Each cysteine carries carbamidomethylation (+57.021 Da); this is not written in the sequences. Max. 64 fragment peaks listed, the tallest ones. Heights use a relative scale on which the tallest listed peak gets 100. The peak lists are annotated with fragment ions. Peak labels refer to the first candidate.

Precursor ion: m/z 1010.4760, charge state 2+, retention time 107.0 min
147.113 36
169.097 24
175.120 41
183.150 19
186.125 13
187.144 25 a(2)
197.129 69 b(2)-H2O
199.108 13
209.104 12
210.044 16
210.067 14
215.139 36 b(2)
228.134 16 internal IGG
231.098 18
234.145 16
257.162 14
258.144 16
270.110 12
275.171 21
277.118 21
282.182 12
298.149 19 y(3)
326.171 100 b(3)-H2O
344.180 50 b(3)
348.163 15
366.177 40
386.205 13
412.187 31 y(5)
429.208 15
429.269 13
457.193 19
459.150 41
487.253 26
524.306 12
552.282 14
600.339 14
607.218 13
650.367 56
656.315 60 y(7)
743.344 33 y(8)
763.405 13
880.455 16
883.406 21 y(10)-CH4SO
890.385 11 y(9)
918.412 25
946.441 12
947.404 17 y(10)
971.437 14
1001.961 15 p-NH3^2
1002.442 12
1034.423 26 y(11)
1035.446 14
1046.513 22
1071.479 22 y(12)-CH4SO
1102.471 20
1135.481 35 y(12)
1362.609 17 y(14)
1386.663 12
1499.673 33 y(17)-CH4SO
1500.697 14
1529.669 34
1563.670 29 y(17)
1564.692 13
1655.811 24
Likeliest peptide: ITEIGGSNLTSGM(+15.99)SPFGGHAA - 99%
Mods: oxidation on M13 | Elemental formula: C85H134N24O31S | Precursor error: +0.3 ppm | Share of listed intensity explained: 44% | Bond coverage: 12 of 20 | Protein: Intermediate filament protein ifa-4 (ifa-4, P90900) | Protein positions: 40-60 | Organism: Caenorhabditis elegans | Neutral mass: 2018.937 Da | Order not fixed by the main ion series: I1-T2, G5-S7, N8-L9, P15-F16, H19-A21

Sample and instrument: Organisms in this study: Caenorhabditis elegans and Homo sapiens. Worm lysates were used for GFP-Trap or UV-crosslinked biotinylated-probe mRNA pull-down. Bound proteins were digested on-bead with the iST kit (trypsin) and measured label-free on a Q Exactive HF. For digestion, trypsin was used. Mass spectrometer Q Exactive HF, fragmentation HCD.